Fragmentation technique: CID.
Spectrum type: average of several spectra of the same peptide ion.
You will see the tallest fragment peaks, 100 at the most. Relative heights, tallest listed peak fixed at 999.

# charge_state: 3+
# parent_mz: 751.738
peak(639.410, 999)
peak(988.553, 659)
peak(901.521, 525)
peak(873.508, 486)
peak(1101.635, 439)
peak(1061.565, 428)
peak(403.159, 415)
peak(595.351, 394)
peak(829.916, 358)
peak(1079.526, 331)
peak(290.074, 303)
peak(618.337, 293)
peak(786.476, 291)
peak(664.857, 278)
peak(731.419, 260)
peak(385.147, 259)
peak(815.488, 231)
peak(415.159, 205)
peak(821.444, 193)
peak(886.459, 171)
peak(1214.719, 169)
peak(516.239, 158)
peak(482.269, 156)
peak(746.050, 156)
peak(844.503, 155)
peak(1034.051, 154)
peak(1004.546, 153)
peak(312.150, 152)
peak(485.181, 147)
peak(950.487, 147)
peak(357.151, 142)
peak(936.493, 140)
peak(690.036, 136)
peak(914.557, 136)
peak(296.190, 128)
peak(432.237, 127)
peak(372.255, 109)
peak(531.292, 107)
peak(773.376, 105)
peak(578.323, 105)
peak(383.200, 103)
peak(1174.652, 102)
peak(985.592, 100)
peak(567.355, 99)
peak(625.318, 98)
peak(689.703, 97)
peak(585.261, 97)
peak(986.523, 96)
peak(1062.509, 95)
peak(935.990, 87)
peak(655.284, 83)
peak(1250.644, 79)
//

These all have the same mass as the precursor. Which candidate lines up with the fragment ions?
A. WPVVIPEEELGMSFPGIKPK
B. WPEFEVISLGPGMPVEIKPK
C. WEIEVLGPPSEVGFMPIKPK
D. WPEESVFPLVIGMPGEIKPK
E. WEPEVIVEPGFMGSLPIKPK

The answer is A, WPVVIPEEELGMSFPGIKPK. Matching the b and y ions to the spectrum gives 18 for A, 2 for B, 2 for C, 2 for D and 4 for E.

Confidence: secure
Labelled peaks:
PVV internal	296.190
y3	372.255
b3	383.200
b4	482.269
PEEE internal	485.181
y10(2+)	531.292
a5	567.355
b5	595.351
y6	639.410
PEEELG internal	655.284
y19(3+)	689.703
y19(3+) 13C	690.036
prec-NH3(3+)	746.050
y7	786.476
b7	821.444
y15(2+)	829.916
y8	873.508
y16(2+)	886.459
y17(2+)	935.990
y17(2+) 13C	936.493
b8	950.487
y9	1004.546
y19(2+)	1034.051
y10	1061.565
b9	1079.526
y11	1174.652